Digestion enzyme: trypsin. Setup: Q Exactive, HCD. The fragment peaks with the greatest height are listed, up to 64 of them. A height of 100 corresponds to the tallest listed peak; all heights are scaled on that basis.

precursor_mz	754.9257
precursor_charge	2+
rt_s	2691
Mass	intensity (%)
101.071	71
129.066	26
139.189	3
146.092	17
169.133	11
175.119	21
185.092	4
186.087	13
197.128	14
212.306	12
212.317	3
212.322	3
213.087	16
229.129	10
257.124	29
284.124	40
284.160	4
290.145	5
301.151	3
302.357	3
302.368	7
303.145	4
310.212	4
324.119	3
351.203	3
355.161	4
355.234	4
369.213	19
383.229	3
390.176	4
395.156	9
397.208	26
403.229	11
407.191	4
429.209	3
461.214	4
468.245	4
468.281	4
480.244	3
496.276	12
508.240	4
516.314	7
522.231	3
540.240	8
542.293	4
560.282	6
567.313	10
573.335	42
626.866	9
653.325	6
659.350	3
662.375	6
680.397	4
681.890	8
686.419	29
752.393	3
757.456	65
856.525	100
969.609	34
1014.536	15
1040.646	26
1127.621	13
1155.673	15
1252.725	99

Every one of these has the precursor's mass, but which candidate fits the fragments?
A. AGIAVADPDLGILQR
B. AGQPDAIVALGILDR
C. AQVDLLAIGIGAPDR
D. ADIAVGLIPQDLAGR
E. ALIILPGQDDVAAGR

B fits best. How many b and y ions match? 2 for A, 18 for B, 2 for C, 2 for D and 1 for E.

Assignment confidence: high, 99%
Peak labels:
ion	m/z
a2	101.071
b2	129.066
y1	175.119
PD-CO internal	185.092
GQ internal	186.087
PD internal	213.087
a3	229.129
b3	257.124
PDA internal	284.124
y2	290.145
AIVA internal	355.234
PDAI internal	397.208
y3	403.229
PDAIV internal	496.276
y4	516.314
b6-H2O	522.231
b6	540.240
PDAIVA internal	567.313
y5	573.335
y12 2+	626.866
b7	653.325
y13-H2O 2+	681.890
y6	686.419
b8	752.393
y7	757.456
y8	856.525
y9	969.609
y10	1040.646
y11	1155.673
y12	1252.725